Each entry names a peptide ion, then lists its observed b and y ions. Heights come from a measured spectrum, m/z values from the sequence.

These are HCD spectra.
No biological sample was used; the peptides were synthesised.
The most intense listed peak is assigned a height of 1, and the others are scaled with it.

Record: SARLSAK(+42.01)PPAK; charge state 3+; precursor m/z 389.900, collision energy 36
412.255 | 1.00 = y4;
315.203 | 0.72 = y3;
218.150 | 0.27 = y2;
147.113 | 0.26 = y1;
206.631 | 0.13 = y4^2;
586.331 | 0.13 = b6;
515.294 | 0.10 = b5;
159.076 | 0.08 = b2;
428.262 | 0.08 = b4;
756.436 | 0.04 = b7;
582.361 | 0.03 = y5;
158.092 | 0.02 = b3^2;
540.830 | 0.01 = y10^2

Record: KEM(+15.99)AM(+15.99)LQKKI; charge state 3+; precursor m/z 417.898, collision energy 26
562.296 | 1.00 = y9^2;
476.217 | 0.67 = b4;
560.796 | 0.67 = b9^2;
132.102 | 0.46 = y1;
516.350 | 0.42 = y4;
629.434 | 0.42 = y5;
388.292 | 0.38 = y3;
623.253 | 0.38 = b5;
260.197 | 0.33 = y2;
497.775 | 0.33 = y8^2;
312.130 | 0.25 = b5^2;
864.395 | 0.21 = b7;
736.337 | 0.17 = b6;
315.221 | 0.12 = y5^2;
405.180 | 0.12 = b3;
424.257 | 0.12 = y7^2;
992.490 | 0.12 = b8;
496.749 | 0.08 = b8^2;
847.507 | 0.08 = y7;
258.679 | 0.04 = y4^2;
388.739 | 0.04 = y6^2

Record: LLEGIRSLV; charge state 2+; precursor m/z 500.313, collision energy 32
773.452 | 1.00 = y7;
644.409 | 0.37 = y6;
886.536 | 0.20 = y8;
227.175 | 0.18 = b2;
474.303 | 0.05 = y4;
769.457 | 0.04 = b7;
118.086 | 0.03 = y1;
587.388 | 0.03 = y5;
882.541 | 0.02 = b8;
231.170 | 0.01 = y2

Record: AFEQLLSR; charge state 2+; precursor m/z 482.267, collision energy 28
745.420 | 1.00 = y6;
616.378 | 0.50 = y5;
488.319 | 0.34 = y4;
219.113 | 0.33 = b2;
375.235 | 0.28 = y3;
262.151 | 0.23 = y2;
446.748 | 0.07 = y7^2;
175.119 | 0.05 = y1;
348.155 | 0.05 = b3;
476.214 | 0.04 = b4;
892.489 | 0.04 = y7;
373.214 | 0.03 = y6^2;
589.298 | 0.03 = b5;
308.692 | 0.02 = y5^2;
702.382 | 0.01 = b6

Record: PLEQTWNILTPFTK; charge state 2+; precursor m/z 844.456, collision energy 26
492.282 | 1.00 = y4;
593.329 | 0.43 = y5;
1119.620 | 0.33 = y9;
706.413 | 0.30 = y6;
211.144 | 0.27 = b2;
933.540 | 0.27 = y8;
1220.667 | 0.27 = y10;
340.187 | 0.23 = b3;
468.245 | 0.23 = b4;
1196.631 | 0.20 = b10;
1477.769 | 0.20 = y12;
569.293 | 0.17 = b5;
982.499 | 0.17 = b8;
819.497 | 0.13 = y7;
1095.583 | 0.13 = b9;
1348.726 | 0.13 = y11;
248.160 | 0.10 = y2;
755.372 | 0.10 = b6;
869.415 | 0.07 = b7;
395.229 | 0.03 = y3;
739.388 | 0.03 = y12^2

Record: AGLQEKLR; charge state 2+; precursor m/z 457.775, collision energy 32
673.399 | 1.00 = y5;
545.341 | 0.81 = y4;
422.256 | 0.54 = y7^2;
393.745 | 0.38 = y6^2;
416.298 | 0.34 = y3;
175.119 | 0.24 = y1;
242.150 | 0.21 = b3;
288.203 | 0.16 = y2;
337.203 | 0.15 = y5^2;
786.483 | 0.15 = y6;
843.505 | 0.13 = y7;
129.066 | 0.06 = b2;
370.208 | 0.04 = b4;
740.430 | 0.03 = b7

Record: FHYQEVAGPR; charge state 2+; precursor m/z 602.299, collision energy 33
919.463 | 1.00 = y8;
285.135 | 0.87 = b2;
528.765 | 0.49 = y9^2;
756.400 | 0.33 = y7;
448.198 | 0.18 = b3;
628.341 | 0.12 = y6;
499.299 | 0.09 = y5;
400.230 | 0.07 = y4;
329.193 | 0.06 = y3;
175.119 | 0.03 = y1;
705.299 | 0.03 = b5;
576.257 | 0.02 = b4;
272.172 | 0.01 = y2;
804.367 | 0.01 = b6;
875.405 | 0.01 = b7;
1056.522 | 0.01 = y9

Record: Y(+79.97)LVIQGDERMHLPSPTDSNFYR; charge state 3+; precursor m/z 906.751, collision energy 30
1183.538 | 1.00 = y10;
711.815 | 0.63 = b11^2;
357.121 | 0.61 = b2;
456.189 | 0.58 = b3;
1011.460 | 0.56 = y17^2;
1132.032 | 0.54 = y19^2;
1075.490 | 0.53 = y18^2;
925.436 | 0.35 = y15^2;
768.357 | 0.34 = b12^2;
999.453 | 0.33 = y8;
500.230 | 0.26 = y8^2;
754.354 | 0.23 = b6;
686.326 | 0.22 = y5;
592.273 | 0.15 = y10^2;
860.915 | 0.13 = y14^2;
1181.566 | 0.11 = y20^2;
801.353 | 0.10 = y6;
902.400 | 0.10 = y7;
1086.485 | 0.10 = y9;
569.273 | 0.08 = b4;
175.119 | 0.07 = y1

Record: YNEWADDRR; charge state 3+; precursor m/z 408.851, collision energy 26
531.242 | 1.00 = y8^2;
474.220 | 0.54 = y7^2;
223.627 | 0.42 = y3^2;
409.699 | 0.38 = y6^2;
316.659 | 0.35 = y5^2;
331.220 | 0.16 = y2;
166.114 | 0.12 = y2^2;
278.114 | 0.10 = b2;
175.119 | 0.08 = y1;
281.141 | 0.04 = y4^2;
407.156 | 0.03 = b3;
446.247 | 0.03 = y3;
632.311 | 0.02 = y5

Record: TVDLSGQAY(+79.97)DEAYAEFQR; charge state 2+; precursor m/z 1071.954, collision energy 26
650.326 | 1.00 = y5;
1442.562 | 0.94 = y11;
316.150 | 0.83 = b3;
813.389 | 0.81 = y6;
1371.525 | 0.80 = y10;
450.246 | 0.65 = y3;
579.289 | 0.57 = y4;
1128.496 | 0.57 = y9;
1627.642 | 0.44 = y13;
175.119 | 0.42 = y1;
884.426 | 0.34 = y7;
1013.469 | 0.34 = y8;
429.234 | 0.19 = b4;
516.266 | 0.19 = b5;
814.325 | 0.19 = y13^2;
1714.674 | 0.18 = y14;
857.841 | 0.16 = y14^2;
914.383 | 0.13 = y15^2;
772.384 | 0.11 = b8;
201.123 | 0.10 = b2

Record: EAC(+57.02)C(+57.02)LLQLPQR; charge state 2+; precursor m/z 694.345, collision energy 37
400.230 | 1.00 = y3;
754.457 | 0.85 = y6;
641.373 | 0.59 = y5;
513.314 | 0.53 = y4;
867.541 | 0.46 = y7;
1027.572 | 0.43 = y8;
175.119 | 0.29 = y1;
1187.602 | 0.13 = y9;
361.118 | 0.12 = b3;
201.087 | 0.05 = b2;
303.178 | 0.04 = y2;
521.148 | 0.03 = b4;
634.232 | 0.03 = b5